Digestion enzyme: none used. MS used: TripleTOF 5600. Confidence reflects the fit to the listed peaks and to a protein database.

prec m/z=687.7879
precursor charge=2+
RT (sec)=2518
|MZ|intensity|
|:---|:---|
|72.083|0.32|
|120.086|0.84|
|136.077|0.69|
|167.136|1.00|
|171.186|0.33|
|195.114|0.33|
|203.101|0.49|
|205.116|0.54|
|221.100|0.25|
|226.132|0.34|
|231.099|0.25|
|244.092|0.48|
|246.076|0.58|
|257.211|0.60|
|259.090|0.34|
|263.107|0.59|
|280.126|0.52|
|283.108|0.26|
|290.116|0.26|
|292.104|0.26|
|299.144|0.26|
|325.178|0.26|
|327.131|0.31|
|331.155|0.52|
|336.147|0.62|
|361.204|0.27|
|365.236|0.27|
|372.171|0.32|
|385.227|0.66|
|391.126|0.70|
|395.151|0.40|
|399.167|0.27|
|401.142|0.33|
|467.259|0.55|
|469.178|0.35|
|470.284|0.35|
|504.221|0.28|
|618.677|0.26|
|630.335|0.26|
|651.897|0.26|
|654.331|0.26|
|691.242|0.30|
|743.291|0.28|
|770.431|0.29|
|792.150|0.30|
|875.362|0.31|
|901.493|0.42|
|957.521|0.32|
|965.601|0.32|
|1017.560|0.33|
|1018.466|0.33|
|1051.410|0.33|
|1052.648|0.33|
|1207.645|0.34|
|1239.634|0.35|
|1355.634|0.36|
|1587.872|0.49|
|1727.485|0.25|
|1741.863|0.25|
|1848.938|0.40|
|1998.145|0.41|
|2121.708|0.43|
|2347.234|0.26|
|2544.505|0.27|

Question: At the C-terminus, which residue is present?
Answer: F = phenylalanine.

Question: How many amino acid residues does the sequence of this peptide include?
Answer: Length: 11 residues.

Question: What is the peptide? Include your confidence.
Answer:
- NEM(+15.99)IQENGYNF (confidence 99%)

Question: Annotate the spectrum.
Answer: [(136.077, "imm(Y)"), (244.092, "b2"), (263.107, "y2-NH3"), (280.126, "y2"), (327.131, "b3-CH4SO"), (391.126, "b3"), (504.221, "b4"), (743.291, "y6"), (875.362, "b7")]